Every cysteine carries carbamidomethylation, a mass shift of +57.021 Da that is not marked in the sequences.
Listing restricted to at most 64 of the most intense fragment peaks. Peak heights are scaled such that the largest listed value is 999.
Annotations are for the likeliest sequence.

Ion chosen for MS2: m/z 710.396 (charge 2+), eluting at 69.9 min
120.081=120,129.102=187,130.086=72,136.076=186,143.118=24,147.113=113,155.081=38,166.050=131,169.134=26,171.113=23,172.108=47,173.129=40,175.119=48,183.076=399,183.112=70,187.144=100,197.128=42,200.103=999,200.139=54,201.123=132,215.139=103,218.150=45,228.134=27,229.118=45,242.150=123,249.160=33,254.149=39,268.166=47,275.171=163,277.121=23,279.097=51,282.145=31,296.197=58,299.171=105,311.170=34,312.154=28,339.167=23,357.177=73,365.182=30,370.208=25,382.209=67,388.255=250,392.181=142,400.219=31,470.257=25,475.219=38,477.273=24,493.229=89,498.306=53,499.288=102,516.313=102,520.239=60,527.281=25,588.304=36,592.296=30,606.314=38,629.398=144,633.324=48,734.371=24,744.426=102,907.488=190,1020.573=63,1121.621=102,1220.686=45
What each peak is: y1 +K (147.113) | y2 +A (218.150) | y3 +G (275.171) | y4 +L (388.255) | y5 +Q (516.313) | y6 +I (629.398) | y7 +D (744.426) | y8 +Y (907.488) | y9 +L (1020.573) | y10 +T (1121.621) | y11 +V (1220.686) | b2 +AQ (200.103) | b3 +V (299.171) | b4 +T (400.219) | y1-H2O (129.102) | y1-NH3 (130.086) | y2-H2O (200.139) | y2-NH3 (201.123) | y5-NH3 (499.288) | b2-NH3 (183.076) | b3-NH3 (282.145) | b4-H2O (382.209) | a2 (172.108) | internal LG-CO (143.118) | internal LG (171.113) | internal TL-CO (187.144) | internal TL-H2O (197.128) | internal TL (215.139) | internal QV (228.134) | internal DI (229.118) | internal IQ (242.150) | internal YD (279.097) | internal DIQ (357.177) | internal QLGA (370.208) | internal LYD (392.181) | internal DIQL (470.257) | internal VTLY (477.273) | internal TLYD (493.229) | internal YDIQ (520.239) | Y immonium (136.076)
Match: AQVTLYDIQLGAK
Probability: 0.99
Could also be: -
Mods: none
Elemental formula: C64H106N16O20
Explained intensity: 81%
Cleavages seen: 11 of 12
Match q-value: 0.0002
Taxon: Treponema denticola
Precursor neutral mass: 1418.777 Da
Order not fixed by the main ion series: A1-Q2

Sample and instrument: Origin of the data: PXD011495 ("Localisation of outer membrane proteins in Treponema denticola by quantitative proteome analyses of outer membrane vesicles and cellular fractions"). The sample was taken from Treponema denticola ATCC 35405. Label-free proteomics of Treponema denticola outer membrane vesicles and cellular fractions to localise outer membrane proteins and lipoproteins. Whole cell samples are compared with other fractions across replicates. Sample conditions: strain: ATCC 35405. enzyme=trypsin. Acquisition instrument: Q Exactive.